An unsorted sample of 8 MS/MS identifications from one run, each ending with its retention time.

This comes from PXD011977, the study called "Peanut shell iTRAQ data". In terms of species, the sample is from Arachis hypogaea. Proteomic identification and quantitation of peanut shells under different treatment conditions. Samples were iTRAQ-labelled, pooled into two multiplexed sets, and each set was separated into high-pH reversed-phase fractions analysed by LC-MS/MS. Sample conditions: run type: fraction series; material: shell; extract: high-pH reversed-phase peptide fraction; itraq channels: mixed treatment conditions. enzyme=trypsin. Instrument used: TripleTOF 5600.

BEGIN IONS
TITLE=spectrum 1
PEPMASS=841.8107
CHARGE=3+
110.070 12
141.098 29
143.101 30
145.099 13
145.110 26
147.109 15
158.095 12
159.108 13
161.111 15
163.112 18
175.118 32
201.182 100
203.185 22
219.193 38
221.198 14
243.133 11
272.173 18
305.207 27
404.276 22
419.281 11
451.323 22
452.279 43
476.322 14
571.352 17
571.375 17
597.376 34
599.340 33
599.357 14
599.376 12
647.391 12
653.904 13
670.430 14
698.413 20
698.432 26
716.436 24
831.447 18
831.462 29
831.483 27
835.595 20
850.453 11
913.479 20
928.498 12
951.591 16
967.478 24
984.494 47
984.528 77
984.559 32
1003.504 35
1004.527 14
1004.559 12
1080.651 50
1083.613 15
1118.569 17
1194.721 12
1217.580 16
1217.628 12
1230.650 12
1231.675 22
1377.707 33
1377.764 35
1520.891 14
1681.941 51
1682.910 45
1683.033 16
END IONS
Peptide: [+304.2054]-VK[+304.2054]DELIVDGN[+0.9840]DIELVSR [high, 98%]
Labelled peaks:
mz,ion
175.12,y1
716.44,y6
831.46,y7
1003.50,y9
1217.58,y11
404.28,b1
951.59,b3
1080.65,b4
597.38,b5^2
653.90,b6^2
1520.89,b8
158.10,y1-NH3
698.41,y6-H2O
RT: 29.6 min

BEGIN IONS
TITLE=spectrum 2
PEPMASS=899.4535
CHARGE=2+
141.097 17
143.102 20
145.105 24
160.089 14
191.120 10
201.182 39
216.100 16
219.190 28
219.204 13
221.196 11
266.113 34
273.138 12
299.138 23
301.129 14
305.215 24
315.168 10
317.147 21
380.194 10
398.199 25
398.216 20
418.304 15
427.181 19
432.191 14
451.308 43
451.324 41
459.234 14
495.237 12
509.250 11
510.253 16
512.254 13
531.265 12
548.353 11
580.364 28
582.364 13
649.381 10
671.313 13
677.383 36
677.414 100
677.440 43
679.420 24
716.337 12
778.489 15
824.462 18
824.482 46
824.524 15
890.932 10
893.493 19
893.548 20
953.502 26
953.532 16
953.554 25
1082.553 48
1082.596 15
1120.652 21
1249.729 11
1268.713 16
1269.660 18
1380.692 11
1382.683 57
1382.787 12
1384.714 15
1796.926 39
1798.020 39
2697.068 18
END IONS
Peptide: SGATVNWEEFPEK[+304.2054] [high, 99%]
Labelled peaks:
mz,ion
451.32,y1
580.36,y2
677.41,y3
824.48,y4
953.53,y5
1082.55,y6
1382.68,y8
216.10,b3
317.15,b4
716.34,b7
299.14,b4-H2O
398.20,b5-H2O
512.25,b6-H2O
890.93,parent-NH3^2
315.17,int. TVN
305.22,cleaved tag
RT: 24.4 min

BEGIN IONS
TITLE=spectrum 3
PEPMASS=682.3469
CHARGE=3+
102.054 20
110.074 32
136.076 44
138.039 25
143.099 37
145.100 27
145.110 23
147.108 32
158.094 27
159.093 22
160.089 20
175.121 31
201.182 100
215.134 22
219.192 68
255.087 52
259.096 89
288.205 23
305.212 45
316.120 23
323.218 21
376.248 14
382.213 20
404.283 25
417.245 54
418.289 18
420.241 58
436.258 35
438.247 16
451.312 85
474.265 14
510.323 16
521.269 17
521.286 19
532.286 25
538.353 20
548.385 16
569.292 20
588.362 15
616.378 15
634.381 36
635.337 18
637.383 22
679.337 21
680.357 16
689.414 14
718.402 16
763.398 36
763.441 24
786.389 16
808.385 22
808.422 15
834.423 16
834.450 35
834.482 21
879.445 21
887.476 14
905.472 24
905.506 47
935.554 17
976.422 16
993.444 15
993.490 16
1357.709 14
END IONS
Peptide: [+304.2054]-N[+0.9840]TLEAAFNAEFN[+0.9840]EIR [high, 99%]
Labelled peaks:
mz,ion
175.12,y1
288.21,y2
417.25,y3
679.34,y5
808.39,y6
993.44,y8
420.24,b1
521.29,b2
634.38,b3
834.45,b5
905.47,b6
158.09,y1-NH3
976.42,y8-NH3
887.48,b6-H2O
102.05,imm E
305.21,cleaved tag
RT: 42.1 min

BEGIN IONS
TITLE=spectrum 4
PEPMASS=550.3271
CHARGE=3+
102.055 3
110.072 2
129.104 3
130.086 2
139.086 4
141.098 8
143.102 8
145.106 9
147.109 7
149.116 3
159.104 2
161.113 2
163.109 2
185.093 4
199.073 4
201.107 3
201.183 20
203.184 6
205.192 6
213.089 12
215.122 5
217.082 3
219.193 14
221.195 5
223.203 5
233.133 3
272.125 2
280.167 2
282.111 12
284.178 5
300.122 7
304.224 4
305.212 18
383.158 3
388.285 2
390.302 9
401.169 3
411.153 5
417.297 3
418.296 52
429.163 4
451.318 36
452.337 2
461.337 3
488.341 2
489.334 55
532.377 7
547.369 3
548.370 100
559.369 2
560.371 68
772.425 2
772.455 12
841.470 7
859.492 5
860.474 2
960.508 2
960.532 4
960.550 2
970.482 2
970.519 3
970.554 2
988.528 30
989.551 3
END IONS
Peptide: [+304.2054]-IAAPDSEIPK[+304.2054] [high, 99%]
Labelled peaks:
mz,ion
451.32,y1
548.37,y2
418.30,b1
489.33,b2
560.37,b3
772.46,b5
859.49,b6
988.53,b7
841.47,b6-H2O
970.52,b7-H2O
390.30,a1
461.34,a2
532.38,a3
960.53,a7
185.09,int. PD-CO
199.07,int. SE-H2O
213.09,int. PD
217.08,int. SE
429.16,int. PDSE
102.06,imm E
305.21,cleaved tag
RT: 14.6 min

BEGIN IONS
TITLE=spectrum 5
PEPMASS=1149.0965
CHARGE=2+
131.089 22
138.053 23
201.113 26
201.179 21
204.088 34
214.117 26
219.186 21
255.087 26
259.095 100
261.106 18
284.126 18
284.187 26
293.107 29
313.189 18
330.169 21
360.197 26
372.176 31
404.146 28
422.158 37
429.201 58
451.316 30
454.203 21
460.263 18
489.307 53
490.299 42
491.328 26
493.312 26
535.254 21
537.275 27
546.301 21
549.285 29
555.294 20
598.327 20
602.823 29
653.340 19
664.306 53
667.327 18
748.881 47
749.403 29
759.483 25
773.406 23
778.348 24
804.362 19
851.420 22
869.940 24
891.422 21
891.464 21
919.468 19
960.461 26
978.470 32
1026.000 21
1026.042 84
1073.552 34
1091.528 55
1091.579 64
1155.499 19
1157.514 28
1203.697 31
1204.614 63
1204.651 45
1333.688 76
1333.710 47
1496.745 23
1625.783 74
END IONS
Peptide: [+304.2054]-EDN[+0.9840]NLSLIEYELVNVVE [high, 98%]
Labelled peaks:
mz,ion
549.29,b2
664.31,b3
778.35,b4
891.42,b5
978.47,b6
1204.65,b8
1333.69,b9
1496.75,b10
1625.78,b11
960.46,b6-H2O
1073.55,b7-H2O
313.19,int. VNV
404.15,int. EYE-H2O
422.16,int. EYE
RT: 60.2 min

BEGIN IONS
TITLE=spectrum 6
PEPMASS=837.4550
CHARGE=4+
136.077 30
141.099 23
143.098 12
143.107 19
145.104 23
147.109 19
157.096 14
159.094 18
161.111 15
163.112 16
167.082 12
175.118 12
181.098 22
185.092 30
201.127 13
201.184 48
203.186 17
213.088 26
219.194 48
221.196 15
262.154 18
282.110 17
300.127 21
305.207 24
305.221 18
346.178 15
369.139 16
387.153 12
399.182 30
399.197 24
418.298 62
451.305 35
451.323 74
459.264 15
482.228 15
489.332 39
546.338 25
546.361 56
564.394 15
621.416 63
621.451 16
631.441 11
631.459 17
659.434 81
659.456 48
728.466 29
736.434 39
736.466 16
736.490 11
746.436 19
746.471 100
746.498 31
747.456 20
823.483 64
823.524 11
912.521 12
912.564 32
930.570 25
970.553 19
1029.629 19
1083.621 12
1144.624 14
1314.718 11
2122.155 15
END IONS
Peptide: [+304.2054]-LAGISPSVDTSLSPDSSPTFLFSN[+0.9840]GLK[+304.2054] [high, 98%]
Labelled peaks:
mz,ion
451.32,y1
564.39,y2
621.42,y3
823.48,y5
970.55,y6
1083.62,y7
418.30,b1
489.33,b2
546.36,b3
659.43,b4
746.47,b5
930.57,b7
1029.63,b8
728.47,b5-H2O
1314.72,b11-H2O
631.44,a4
346.18,int. PTF
387.15,int. SPDS
RT: 51.8 min

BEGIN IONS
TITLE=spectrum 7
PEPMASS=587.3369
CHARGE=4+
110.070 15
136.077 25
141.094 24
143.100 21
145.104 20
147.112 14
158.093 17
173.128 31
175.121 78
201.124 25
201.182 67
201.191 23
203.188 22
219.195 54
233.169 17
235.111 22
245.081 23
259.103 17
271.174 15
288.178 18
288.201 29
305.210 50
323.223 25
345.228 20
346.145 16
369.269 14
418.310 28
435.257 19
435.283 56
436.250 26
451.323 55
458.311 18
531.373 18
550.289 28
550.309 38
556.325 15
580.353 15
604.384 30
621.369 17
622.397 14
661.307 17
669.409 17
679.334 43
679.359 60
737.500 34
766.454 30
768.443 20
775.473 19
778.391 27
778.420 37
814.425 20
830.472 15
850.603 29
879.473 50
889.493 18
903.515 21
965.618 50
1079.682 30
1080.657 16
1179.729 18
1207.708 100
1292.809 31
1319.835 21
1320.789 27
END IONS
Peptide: [+304.2054]-K[+304.2054]LN[+0.9840]NAGIFTVEDFLR [fairly high, 85%] or [+304.2054]-K[+304.2054]LNN[+0.9840]AGIFTVEDFLR [very low, 10%]
Labelled peaks (top candidate):
mz,ion
175.12,y1
288.20,y2
550.29,y4
679.33,y5
778.42,y6
879.47,y7
737.50,b1
850.60,b2
965.62,b3
1079.68,b4
1207.71,b6
1320.79,b7
158.09,y1-NH3
271.17,y2-NH3
1179.73,a6
1292.81,a7
305.21,cleaved tag
RT: 44.5 min

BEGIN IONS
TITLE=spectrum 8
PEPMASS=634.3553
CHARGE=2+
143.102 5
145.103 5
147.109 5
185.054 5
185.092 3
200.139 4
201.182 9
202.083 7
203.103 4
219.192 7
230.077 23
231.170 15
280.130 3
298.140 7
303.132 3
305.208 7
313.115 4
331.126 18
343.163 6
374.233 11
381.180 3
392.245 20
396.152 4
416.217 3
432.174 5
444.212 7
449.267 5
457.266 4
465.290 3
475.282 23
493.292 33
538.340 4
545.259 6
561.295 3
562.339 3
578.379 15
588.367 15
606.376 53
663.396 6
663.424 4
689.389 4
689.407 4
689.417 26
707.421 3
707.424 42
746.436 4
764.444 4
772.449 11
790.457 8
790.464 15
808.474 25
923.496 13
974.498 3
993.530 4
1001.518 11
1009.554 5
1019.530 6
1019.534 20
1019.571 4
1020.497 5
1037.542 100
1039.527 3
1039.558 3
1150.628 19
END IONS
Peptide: [+304.2054]-STLTTN[+0.9840]NIV [fairly high, 85%] or [+304.2054]-STLTTNN[+0.9840]IV [very low, 15%]
Labelled peaks (top candidate):
mz,ion
231.17,y2
392.25,b1
493.29,b2
606.38,b3
707.42,b4
808.47,b5
923.50,b6
1037.54,b7
1150.63,b8
475.28,b2-H2O
588.37,b3-H2O
689.42,b4-H2O
790.46,b5-H2O
1019.53,b7-H2O
578.38,a3
1009.55,a7
185.09,int. TT-H2O
202.08,int. N[+0.9840]N-CO
203.10,int. TT
230.08,int. N[+0.9840]N
313.12,int. TN[+0.9840]N-H2O
331.13,int. TN[+0.9840]N
343.16,int. N[+0.9840]NI
432.17,int. TTN[+0.9840]N
444.21,int. TN[+0.9840]NI
RT: 17.9 min